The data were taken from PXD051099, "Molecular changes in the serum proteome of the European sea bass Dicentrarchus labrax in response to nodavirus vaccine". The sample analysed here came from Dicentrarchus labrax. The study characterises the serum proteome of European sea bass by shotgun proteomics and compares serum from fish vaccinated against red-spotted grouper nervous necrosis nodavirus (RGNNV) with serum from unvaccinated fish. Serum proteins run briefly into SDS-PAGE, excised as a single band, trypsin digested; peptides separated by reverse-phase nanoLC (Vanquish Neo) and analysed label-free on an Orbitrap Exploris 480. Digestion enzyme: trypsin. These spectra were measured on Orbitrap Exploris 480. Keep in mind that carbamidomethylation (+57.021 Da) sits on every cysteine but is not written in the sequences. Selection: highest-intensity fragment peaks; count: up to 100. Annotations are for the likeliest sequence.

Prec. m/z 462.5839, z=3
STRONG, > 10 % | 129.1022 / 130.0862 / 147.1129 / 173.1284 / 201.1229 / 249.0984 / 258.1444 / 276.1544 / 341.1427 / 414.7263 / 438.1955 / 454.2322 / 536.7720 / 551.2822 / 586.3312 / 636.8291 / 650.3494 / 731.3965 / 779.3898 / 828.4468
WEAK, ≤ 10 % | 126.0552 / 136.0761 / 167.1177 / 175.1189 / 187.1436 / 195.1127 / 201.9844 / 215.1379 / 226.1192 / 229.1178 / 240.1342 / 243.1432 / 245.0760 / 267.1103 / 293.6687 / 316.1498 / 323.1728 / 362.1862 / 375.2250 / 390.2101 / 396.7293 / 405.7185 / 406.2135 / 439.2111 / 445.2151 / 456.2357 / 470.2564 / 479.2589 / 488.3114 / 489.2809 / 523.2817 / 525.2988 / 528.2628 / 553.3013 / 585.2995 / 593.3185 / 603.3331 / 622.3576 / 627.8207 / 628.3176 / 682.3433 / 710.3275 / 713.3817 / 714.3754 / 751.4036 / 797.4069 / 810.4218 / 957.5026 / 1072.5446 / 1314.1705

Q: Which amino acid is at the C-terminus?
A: R, that is, arginine.

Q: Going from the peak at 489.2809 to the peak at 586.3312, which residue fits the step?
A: Taking the difference yields 97.0503, in agreement with proline (P), residue mass 97.0528.

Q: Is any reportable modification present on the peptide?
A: Nope.

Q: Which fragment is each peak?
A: 175.12: y1 +R, 390.21: y3 +TN, 489.28: y4 +V, 586.33: y5 +P, 293.67: y5²⁺, 957.50: y8 +ENK, 479.26: y8²⁺, 1072.54: y9 +D, 536.77: y9²⁺, 593.32: y10²⁺ +I, 636.83: y11²⁺ +S, 201.12: b2 +IS, 470.26: y8-H2O²⁺, 528.26: y9-NH3²⁺, 627.82: y11-H2O²⁺, 628.32: y11-NH3²⁺, 173.13: a2

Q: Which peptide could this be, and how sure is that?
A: ISIDENKPVTNR, very strong, 99%

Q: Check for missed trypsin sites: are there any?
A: No missed sites.

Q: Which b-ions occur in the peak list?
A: b2.

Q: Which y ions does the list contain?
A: y1, y3, y4, y5, y8, y9, y10 and y11.

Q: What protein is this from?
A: Integrin beta (LOC127368572, A0A8P4KA38), residues 91 to 102.